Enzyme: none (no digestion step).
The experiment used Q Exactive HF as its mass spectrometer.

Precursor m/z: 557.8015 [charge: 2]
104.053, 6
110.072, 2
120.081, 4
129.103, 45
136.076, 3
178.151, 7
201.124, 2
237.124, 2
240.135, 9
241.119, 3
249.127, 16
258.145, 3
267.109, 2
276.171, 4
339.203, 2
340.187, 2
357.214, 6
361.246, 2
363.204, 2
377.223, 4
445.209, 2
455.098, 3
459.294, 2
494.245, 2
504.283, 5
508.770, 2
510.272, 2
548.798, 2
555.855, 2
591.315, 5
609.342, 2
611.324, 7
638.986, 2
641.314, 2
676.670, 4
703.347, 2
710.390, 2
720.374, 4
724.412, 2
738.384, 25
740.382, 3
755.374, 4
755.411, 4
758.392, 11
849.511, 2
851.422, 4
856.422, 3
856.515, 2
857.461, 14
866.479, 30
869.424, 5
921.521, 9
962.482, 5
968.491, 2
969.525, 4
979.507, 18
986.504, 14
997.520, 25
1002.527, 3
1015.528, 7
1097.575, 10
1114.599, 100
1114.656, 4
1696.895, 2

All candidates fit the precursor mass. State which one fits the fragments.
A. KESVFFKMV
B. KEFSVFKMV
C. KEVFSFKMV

C fits best. Count the b and y ions that match: 9 for A, 10 for B and 13 for C.

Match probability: 0.99
Peak identities: 104.053 immonium M | 120.081 immonium F | 240.135 b(2)-H2O | 241.119 b(2)-NH3 | 249.127 y(2) | 258.145 b(2) | 276.171 internal FK | 339.203 b(3)-H2O | 340.187 b(3)-NH3 | 357.214 b(3) | 363.204 internal SFK | 377.223 y(3) | 494.245 internal SFKM | 504.283 b(4) | 510.272 internal FSFK | 548.798 p-H2O(2+) | 591.315 b(5) | 611.324 y(5) | 710.390 a(6) | 720.374 b(6)-H2O | 738.384 b(6) | 740.382 y(6)-H2O | 758.392 y(6) | 857.461 y(7) | 866.479 b(7) | 968.491 y(8)-H2O | 969.525 a(8) | 979.507 b(8)-H2O | 986.504 y(8) | 997.520 b(8) | 1114.599 p